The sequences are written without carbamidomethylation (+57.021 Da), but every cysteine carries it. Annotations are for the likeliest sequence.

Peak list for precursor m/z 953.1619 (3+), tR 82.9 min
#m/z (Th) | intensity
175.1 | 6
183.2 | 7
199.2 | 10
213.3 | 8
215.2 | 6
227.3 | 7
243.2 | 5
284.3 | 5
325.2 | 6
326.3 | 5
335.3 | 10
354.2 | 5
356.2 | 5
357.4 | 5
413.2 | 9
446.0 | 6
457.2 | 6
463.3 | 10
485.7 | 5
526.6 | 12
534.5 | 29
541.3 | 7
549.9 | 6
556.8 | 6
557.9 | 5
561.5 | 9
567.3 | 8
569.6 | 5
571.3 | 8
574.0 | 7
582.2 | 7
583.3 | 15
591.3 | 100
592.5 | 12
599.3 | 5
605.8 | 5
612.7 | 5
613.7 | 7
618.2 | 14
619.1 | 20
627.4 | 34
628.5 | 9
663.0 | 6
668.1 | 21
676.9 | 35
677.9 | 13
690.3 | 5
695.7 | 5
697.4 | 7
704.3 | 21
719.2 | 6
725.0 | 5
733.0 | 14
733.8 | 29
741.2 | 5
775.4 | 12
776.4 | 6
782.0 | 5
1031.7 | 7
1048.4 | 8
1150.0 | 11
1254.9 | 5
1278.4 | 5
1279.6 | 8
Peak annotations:
175.1	y1+
335.3	y2+
463.3	y3+
534.5	y4+
591.3	y5+
704.3	y6+
775.4	y7+
1048.4	y9+
213.3	b2+
627.4	b12++
676.9	b13++
733.8	b14++
668.1	b13-H2O++ or b6+
776.4	y7+ iso1
Shortlist: {"IVGCTHITAQTAVLIETLCALGAQCR via the M+1 peak": 0.90}
PTMs: only the fixed ones; Share of listed intensity explained: 47%; Bonds covered: 12 of 25; Species: Mus musculus; Residues whose order the peaks leave open: I1-V2, G3-A12, I15-T17, L18-C19

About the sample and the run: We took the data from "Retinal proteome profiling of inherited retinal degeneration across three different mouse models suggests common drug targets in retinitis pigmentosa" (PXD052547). organism=Mus musculus. The sample: material: retina; genotype: RhoP23H/WT heterozygous; health: retinitis pigmentosa model (autosomal dominant). Proteins were subjected to digestion with trypsin. Acquisition: HCD on Orbitrap Fusion Lumos. Fragments were measured at unit resolution, so match them within 0.5 m/z.